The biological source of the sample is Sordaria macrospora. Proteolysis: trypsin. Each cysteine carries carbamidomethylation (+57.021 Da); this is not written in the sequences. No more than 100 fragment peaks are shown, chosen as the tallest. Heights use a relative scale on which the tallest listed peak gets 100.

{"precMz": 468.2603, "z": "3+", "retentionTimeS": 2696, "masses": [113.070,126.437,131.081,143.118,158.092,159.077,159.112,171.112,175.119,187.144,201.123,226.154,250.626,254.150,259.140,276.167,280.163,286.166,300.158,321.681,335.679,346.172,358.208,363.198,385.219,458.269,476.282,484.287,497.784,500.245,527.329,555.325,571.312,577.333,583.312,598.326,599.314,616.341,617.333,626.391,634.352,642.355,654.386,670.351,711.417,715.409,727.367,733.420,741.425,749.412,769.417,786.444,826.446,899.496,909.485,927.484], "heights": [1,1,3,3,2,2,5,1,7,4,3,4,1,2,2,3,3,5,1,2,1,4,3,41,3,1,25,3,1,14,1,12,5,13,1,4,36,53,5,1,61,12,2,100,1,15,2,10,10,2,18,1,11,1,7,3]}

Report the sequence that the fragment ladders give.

Precursor m/z 468.2603 at 3+ works out to 1401.759 Da neutral mass.

y series, read from the C-terminus, starting from water plus a proton (19.018):
y1 175.119: +156.101 = R
y2 276.167: +101.048 = T
y3 363.198: +87.031 = S
y4 476.282: +113.084 = L/I
y5 577.333: +101.051 = T
y6 634.352: +57.019 = G
y7 733.420: +99.068 = V
From the final y ion to the full peptide (MH+): 669.35 = an open gap

b ladder, read from the N-terminal end, beginning with a proton (1.007):
b 385.219: +384.212 = an open gap
b 500.245: +115.026 = D
b 599.314: +99.069 = V
b 670.351: +71.037 = A
b 769.417: +99.066 = V
b 826.446: +57.029 = G
b 927.484: +101.038 = T

From these steps alone: [gap 384.212]DVAVGTLSTR. Read L as L or I.

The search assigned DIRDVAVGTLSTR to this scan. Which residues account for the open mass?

Gap 384.212 -> DIR (384.212)
Whole peptide: calculated 1401.758 Da, measured 1401.759.

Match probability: 99%
Assignments: y1+ at 175.119; y2+ at 276.167; y3+ at 363.198; y4+ at 476.282; y5+ at 577.333; y6+ at 634.352; y7+ at 733.420; b3+ at 385.219; b4+ at 500.245; b4++ at 250.626; b5+ at 599.314; b5++ at 300.158; b6+ at 670.351; b6++ at 335.679; b7+ at 769.417; b8+ at 826.446; b9+ at 927.484; y1-NH3+ at 158.092; y2-NH3+ at 259.140; y3-NH3+ at 346.172; y4-H2O+ at 458.269; y5-H2O++ at 280.163; y6-H2O+ at 616.341; y7-H2O+ at 715.409; y7-H2O++ at 358.208; y8-H2O+ at 786.444; b9-H2O+ at 909.485; a2+ at 201.123; a6+ at 642.355; a7+ at 741.425; a9+ at 899.496; internal GT-CO at 131.081; internal VA-CO at 143.118; internal GT at 159.077; internal VA at 171.112; internal IRDV at 484.287